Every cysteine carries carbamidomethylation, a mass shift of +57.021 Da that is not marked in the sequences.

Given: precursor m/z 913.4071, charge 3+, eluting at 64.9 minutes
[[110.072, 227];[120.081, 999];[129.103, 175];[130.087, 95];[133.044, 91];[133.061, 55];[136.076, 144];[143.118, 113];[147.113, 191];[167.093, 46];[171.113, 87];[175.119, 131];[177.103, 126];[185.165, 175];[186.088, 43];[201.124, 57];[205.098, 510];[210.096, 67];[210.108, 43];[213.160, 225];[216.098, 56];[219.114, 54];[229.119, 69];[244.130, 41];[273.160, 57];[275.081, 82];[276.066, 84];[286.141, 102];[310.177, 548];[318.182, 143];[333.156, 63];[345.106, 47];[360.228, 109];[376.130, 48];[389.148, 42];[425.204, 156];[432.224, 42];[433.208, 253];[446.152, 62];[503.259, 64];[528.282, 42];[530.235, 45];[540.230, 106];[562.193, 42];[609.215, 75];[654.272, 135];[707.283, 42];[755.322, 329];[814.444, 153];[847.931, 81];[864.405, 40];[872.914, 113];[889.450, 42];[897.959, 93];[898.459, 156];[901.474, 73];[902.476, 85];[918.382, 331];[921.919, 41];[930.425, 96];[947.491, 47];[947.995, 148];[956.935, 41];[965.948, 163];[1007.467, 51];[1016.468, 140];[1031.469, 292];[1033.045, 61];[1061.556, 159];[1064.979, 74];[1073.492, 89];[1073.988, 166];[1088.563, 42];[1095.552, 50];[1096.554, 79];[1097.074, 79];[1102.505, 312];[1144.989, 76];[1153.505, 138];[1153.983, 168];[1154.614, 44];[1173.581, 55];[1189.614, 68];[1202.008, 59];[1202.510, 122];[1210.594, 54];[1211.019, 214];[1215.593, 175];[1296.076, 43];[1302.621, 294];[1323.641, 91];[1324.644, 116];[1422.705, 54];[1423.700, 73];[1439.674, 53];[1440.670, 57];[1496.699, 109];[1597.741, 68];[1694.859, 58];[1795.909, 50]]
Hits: {"FGLDCNTADFTGHSLALYTNDDYK": 0.99}
Elemental formula: C120H172N30O42S; Bond coverage: 23 of 23; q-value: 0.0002; Protein: Rab GDP dissociation inhibitor (LOC116301660, A0A6P8IIN4); Protein positions: 174-197
Peak labels: 110.072 is immonium H, 120.081 is immonium F, 129.103 is y1-H2O, 130.087 is y1-NH3, 133.044 is immonium C(cam), 136.076 is immonium Y, 143.118 is int(GL-CO), 147.113 is y1, 171.113 is int(GL), 177.103 is a2, 201.124 is int(SL), 205.098 is b2, 216.098 is int(NT), 229.119 is int(LD), 275.081 is int(CN), 276.066 is int(DC), 286.141 is int(GLD), 310.177 is y2, 318.182 is b3, 345.106 is int(NDD), 376.130 is int(CNT), 389.148 is int(LDC), 425.204 is y3, 433.208 is b4, 446.152 is int(TNDD), 540.230 is y4, 654.272 is y5, 707.283 is b6, 755.322 is y6, 864.405 is y15-NH3++, 872.914 is y15++, 918.382 is y7, 921.919 is y16-NH3++, 930.425 is y16++, 956.935 is y17-H2O++, 965.948 is y17++, 1007.467 is y18-H2O++, 1016.468 is y18++, 1031.469 is y8, 1064.979 is y19-NH3++, 1073.492 is y19++, 1073.988 is y19++ isotope, 1102.505 is y9, 1144.989 is y20-NH3++, 1153.505 is y20++, 1202.008 is y21-H2O++, 1202.510 is y21-NH3++, 1211.019 is y21++, 1215.593 is y10, 1296.076 is y23++, 1302.621 is y11, 1439.674 is y12, 1440.670 is y12 isotope, 1496.699 is y13, 1597.741 is y14

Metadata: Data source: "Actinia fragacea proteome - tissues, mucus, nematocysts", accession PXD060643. The sample comes from Actinia fragacea. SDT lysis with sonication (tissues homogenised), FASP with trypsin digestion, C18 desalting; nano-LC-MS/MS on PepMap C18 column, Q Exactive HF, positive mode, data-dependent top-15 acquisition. Sample conditions: extract: SDT buffer protein extract, trypsin digest. Peptides were generated by digestion with trypsin. Measured on Q Exactive HF (HCD).